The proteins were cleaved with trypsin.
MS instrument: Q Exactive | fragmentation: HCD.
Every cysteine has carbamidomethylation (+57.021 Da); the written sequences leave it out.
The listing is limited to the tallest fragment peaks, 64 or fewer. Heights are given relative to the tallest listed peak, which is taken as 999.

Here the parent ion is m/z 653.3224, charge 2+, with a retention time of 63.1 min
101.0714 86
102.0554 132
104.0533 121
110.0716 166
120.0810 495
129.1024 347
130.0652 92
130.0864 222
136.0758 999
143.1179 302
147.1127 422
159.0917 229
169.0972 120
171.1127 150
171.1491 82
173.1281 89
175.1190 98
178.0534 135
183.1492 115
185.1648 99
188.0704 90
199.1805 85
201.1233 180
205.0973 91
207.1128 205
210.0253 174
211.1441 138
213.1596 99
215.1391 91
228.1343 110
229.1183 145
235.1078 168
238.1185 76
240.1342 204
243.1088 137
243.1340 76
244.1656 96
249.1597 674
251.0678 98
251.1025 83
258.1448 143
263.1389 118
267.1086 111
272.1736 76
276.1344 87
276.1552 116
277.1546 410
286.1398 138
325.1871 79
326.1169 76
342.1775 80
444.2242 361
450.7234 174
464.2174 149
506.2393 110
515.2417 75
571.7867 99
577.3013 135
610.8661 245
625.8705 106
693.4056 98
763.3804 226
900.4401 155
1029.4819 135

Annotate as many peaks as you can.
136.0758 imm Y, 249.1597 a2, 147.1127 y1, 277.1546 b2, 129.1024 y1-18, 143.1179 int(LG-28), 159.0917 imm W, 763.3804 y6, 130.0864 y1-17, 450.7234 y7(2+), 110.0716 imm H, 900.4401 y7, 171.1127 int(LG), 464.2174 y4, 258.1448 y2-18, 577.3013 y5, 1029.4819 y8, 102.0554 imm E, 104.0533 imm M, 276.1552 y2, 267.1086 int(EH), 506.2393 y8-18(2+), 571.7867 y9(2+), 215.1391 int(LE-28), 243.1340 int(LE), 515.2417 y8(2+)

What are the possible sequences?
1. YLEHWLGMEK	90%

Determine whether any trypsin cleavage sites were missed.
No missed cleavages.

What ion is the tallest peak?
Ion imm Y is the peak at m/z 136.0758: the immonium ion of tyrosine.